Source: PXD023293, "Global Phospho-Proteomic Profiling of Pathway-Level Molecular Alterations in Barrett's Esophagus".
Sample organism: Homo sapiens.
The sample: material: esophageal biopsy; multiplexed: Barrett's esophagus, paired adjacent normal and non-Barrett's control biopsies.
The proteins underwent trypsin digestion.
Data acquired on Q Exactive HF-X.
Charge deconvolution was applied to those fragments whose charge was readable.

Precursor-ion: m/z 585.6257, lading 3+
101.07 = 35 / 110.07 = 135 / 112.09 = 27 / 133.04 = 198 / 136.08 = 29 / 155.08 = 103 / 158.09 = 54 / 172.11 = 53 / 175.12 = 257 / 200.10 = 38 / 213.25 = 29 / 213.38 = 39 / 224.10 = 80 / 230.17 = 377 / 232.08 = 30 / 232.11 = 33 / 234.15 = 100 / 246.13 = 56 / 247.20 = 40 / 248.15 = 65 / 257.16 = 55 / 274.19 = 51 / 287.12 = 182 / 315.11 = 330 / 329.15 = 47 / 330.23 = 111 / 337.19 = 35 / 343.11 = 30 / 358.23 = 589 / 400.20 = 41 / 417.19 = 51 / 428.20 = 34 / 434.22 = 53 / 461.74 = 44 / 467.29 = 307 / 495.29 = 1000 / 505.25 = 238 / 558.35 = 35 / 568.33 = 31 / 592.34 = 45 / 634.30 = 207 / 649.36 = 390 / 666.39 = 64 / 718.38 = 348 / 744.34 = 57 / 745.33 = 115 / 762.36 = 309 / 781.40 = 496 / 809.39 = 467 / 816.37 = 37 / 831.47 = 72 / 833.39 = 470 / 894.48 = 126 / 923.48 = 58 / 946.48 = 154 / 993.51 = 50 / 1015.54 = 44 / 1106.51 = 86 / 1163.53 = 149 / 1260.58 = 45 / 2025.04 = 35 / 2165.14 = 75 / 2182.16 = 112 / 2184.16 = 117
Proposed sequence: (tmt)-QHPGC(cam)LAQEAC(cam)VR
Confidence: 99%
Other contenders: none
Mods: a TMT 6/10/11-plex tag on the N-terminus, carbamidomethylation on C5 and carbamidomethylation on C11 | Chemical formula: C69[13C]4H120N23[15N]O22S2 | Monoisotopic mass: 1753.8555 Da | Share of listed intensity explained: 80% | Cleavages seen: 12 of 12 | Taxon: Homo sapiens | Measured neutral mass: 1753.855 Da
Peak annotations:
175.12 y1
274.19 y2
434.22 y3
505.25 y4
634.30 y5
762.36 y6
833.39 y7
946.48 y8
1106.51 y9
1163.53 y10
1260.58 y11
358.23 b1
495.29 b2
248.15 b2(2+)
592.34 b3
649.36 b4
809.39 b5
461.74 b6(2+)
993.51 b7
158.09 y1-17
257.16 y2-17
417.19 y3-17
744.34 y6-18
745.33 y6-17
816.37 y7-17
330.23 a1
467.29 a2
781.40 a5
155.08 internal-PG
172.11 internal-AQ-28
200.10 internal-AQ
232.08 internal-AC(cam)
315.11 internal-PGC(cam)
329.15 internal-AQE
428.20 internal-PGC(cam)L
101.07 Q immonium
110.07 H immonium
112.09 R-17 immonium
133.04 C(cam) immonium
230.17 cleaved tag